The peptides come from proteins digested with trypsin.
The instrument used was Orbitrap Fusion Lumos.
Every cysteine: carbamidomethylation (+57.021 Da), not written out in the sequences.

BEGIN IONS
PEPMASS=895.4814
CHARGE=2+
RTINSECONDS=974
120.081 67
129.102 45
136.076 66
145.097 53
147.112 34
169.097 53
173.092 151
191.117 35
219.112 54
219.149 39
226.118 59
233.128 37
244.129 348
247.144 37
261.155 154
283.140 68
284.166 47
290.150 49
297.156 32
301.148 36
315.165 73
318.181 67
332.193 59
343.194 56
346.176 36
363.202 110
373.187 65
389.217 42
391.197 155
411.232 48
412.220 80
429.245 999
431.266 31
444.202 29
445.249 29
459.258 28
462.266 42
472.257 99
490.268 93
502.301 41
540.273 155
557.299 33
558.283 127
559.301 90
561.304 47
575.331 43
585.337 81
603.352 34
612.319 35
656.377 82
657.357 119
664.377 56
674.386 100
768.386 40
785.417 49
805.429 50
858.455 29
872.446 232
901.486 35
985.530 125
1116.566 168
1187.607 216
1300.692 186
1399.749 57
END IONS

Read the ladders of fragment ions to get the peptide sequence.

The neutral mass calculated from the precursor m/z 895.4814 and charge 2+ is 1788.948 Da.

Series: y; read from: C-terminus; start: water plus a proton (19.018):
y1 147.112: +128.094 = K
y2 261.155: +114.043 = N
y3 332.193: +71.038 = A
y4 429.245: +97.052 = P
y5 558.283: +129.038 = E
y6 657.357: +99.074 = V
y7 785.417: +128.060 = Q
y8 872.446: +87.029 = S
y9 985.530: +113.084 = L/I
y10 1116.566: +131.036 = M
y11 1187.607: +71.041 = A
y12 1300.692: +113.085 = L/I
y13 1399.749: +99.057 = V
Mass difference, last y ion to MH+: 390.21 = an open gap

The b ions, taken from the N-terminus, build up from a proton (1.007):
b2 173.092: +172.085 = maybe A + T; order not shown
b3 244.129: +71.037 = A
b4 391.197: +147.068 = F
b5 490.268: +99.071 = V
b6 603.352: +113.084 = L/I
b7 674.386: +71.034 = A
b8 805.429: +131.043 = M

That gives [172.085]AFVLAMLSQVEPANK; these steps do not settle the rest. L is written for L/I.

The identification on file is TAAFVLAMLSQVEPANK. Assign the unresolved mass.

Gap 172.085 -> TA (172.085)
Its calculated mass is 1788.944 Da, and the precursor gives 1788.948.

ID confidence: 99%
Marked peaks:
imm. F 120.081
y1-H2O 129.102
a2 145.097
y1 147.112
internal PA 169.097
b2 173.092
internal AF-CO 191.117
internal AF 219.112
internal FV-CO 219.149
b3-H2O 226.118
b3 244.129
internal FV 247.144
y2 261.155
internal PAN 283.140
internal AAF 290.150
y3-NH3 315.165
internal AFV 318.181
y3 332.193
a4 363.202
b4-H2O 373.187
internal AAFV 389.217
b4 391.197
y4-H2O 411.232
y4-NH3 412.220
y4 429.245
internal AFVL 431.266
b5-H2O 472.257
b5 490.268
y5-H2O 540.273
y5 558.283
b6-H2O 585.337
b6 603.352
b7-H2O 656.377
y6 657.357
b7 674.386
y7-NH3 768.386
y7 785.417
b8 805.429
y8 872.446
y9 985.530
y10 1116.566
y11 1187.607
y12 1300.692
y13 1399.749